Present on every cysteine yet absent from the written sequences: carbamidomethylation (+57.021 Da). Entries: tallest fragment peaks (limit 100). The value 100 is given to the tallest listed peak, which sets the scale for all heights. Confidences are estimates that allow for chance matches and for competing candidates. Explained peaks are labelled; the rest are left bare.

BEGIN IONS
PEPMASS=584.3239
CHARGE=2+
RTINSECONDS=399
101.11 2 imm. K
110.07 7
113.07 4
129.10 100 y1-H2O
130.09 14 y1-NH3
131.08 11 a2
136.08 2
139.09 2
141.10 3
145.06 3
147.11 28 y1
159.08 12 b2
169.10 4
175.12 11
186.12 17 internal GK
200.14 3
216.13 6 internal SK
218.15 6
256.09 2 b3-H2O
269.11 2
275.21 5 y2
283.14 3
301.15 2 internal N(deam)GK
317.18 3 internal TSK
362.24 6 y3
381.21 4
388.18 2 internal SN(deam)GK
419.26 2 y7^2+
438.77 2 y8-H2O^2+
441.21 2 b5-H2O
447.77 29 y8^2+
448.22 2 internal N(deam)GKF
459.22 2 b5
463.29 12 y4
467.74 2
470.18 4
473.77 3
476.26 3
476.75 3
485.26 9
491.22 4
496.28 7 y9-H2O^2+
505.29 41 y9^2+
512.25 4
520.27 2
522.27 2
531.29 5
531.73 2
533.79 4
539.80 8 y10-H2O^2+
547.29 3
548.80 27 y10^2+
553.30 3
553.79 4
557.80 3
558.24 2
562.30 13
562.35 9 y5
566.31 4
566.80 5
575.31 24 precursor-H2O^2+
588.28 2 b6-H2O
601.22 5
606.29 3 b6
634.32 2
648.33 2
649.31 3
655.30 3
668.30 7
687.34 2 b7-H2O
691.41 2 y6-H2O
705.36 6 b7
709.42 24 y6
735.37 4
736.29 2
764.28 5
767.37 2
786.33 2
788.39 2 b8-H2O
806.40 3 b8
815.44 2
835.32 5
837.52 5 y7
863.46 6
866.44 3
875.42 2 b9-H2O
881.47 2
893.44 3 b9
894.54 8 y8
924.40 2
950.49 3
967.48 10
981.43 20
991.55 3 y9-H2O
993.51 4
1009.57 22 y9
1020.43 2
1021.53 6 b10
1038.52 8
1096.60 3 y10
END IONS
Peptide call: ASN(deam)GKFVTSKK
P(correct): 99%
PTMs: deamidation on N3
Calculated monoisotopic mass: 1166.6295 Da
Error: +3.2 ppm
Share of listed intensity explained: 66%
Bonds covered: 10 of 10
From protein: Fascin (FSCN1, Q16658)
Position in protein: 349-359
Taxon: Homo sapiens
Precursor neutral mass: 1166.633 Da
Order not fixed by the main ion series: none

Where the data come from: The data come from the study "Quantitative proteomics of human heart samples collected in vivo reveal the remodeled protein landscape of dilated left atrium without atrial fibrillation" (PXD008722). The sample was sourced from Homo sapiens. Experimental condition: material: right atrium biopsy; clinical group: mitral valve regurgitation; fraction: 7. The digestion used trypsin. Data were collected with HCD fragmentation on Q Exactive.